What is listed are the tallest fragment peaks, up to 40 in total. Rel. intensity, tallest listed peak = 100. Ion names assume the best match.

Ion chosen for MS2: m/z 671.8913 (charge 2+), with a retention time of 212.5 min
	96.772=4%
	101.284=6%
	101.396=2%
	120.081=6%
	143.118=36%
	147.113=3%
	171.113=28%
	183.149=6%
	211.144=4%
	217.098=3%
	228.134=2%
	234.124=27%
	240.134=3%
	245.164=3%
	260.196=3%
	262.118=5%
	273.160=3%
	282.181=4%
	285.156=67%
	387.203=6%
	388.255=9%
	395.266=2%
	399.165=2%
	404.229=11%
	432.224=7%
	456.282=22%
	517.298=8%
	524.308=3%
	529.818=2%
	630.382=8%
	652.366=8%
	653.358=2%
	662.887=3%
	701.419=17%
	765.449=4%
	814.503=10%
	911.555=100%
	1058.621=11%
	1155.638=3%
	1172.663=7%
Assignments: 147.113 y1 +K; 260.196 y2 +L; 388.255 y4 +GA; 517.298 y5 +E; 630.382 y6 +L; 701.419 y7 +A; 814.503 y8 +I; 911.555 y9 +P; 456.282 y9++; 1058.621 y10 +F; 529.818 y10++; 1172.663 y11 +N; 171.113 b2 +GI; 285.156 b3 +N; 432.224 b4 +F; 1155.638 y11-NH3; 143.118 a2; 404.229 a4; 662.887 precursor-H2O++; 183.149 internal-PI-CO; 211.144 internal-PI; 228.134 internal-IN; 234.124 internal-NF-CO; 262.118 internal-NF; 282.181 internal-PIA; 395.266 internal-PIAL; 524.308 internal-PIALE; 120.081 imm. F
Possible sequences:
- GINFPIALEGALK	high, 99%
Mods: none
Calculated monoisotopic mass: 1341.7656 Da
Intensity explained: 90%
Cleavages seen: 10 of 12
Neutral mass: 1341.768 Da

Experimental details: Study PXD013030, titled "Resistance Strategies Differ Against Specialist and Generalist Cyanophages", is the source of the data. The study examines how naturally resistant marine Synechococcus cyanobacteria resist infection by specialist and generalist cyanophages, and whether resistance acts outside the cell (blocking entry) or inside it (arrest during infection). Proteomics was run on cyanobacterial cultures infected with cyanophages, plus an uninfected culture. Conditions of this sample: organism: Synechococcus; treatment: cyanophage infection. Cleaved with trypsin. Instrument: Q Exactive, HCD.